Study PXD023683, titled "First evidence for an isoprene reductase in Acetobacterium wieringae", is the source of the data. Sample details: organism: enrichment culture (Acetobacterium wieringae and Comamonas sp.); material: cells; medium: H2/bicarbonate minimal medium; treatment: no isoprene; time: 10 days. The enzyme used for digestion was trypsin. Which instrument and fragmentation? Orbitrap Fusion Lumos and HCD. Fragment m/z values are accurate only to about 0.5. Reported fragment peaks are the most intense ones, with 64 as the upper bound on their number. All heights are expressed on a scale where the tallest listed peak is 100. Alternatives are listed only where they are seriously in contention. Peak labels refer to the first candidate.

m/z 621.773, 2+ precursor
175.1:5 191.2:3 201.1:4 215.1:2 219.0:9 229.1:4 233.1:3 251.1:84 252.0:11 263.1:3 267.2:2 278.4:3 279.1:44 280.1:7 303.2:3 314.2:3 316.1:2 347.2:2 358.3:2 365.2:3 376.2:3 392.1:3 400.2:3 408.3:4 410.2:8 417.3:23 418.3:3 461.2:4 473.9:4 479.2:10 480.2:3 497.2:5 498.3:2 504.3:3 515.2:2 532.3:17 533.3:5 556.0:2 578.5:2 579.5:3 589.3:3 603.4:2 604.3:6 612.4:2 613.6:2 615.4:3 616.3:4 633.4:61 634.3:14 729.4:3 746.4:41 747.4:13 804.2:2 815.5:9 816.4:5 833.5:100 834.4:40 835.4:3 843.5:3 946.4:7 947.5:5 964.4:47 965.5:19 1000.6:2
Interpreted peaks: y1 at 175.1 | y2 at 303.2 | y3 at 417.3 | y4 at 532.3 | y5 at 633.4 | y6 at 746.4 | y7 at 833.5 | y8 at 964.4 | b2 at 279.1 | b3 at 410.2 | b4 at 497.2 | y3-NH3 at 400.2 | y4-NH3 at 515.2 | y5-H2O at 615.4 | y5-NH3 at 616.3 | y6-NH3 at 729.4 | y7-H2O at 815.5 | y8-H2O at 946.4 | b3-H2O at 392.1 | b4-H2O at 479.2 | a2 at 251.1 | y3 isotope at 418.3 | y4 isotope at 533.3 | y5 isotope at 634.3 | y6 isotope at 747.4 | y7 isotope at 834.4 | y8 isotope at 965.5
Candidates, best first:
#1 DYMSLTDNQR (prob. 99%)
Elemental formula: C50H79N15O20S; Monoisotopic mass: 1241.5347 Da; Intensity explained: 81%; Bond coverage: 8 of 9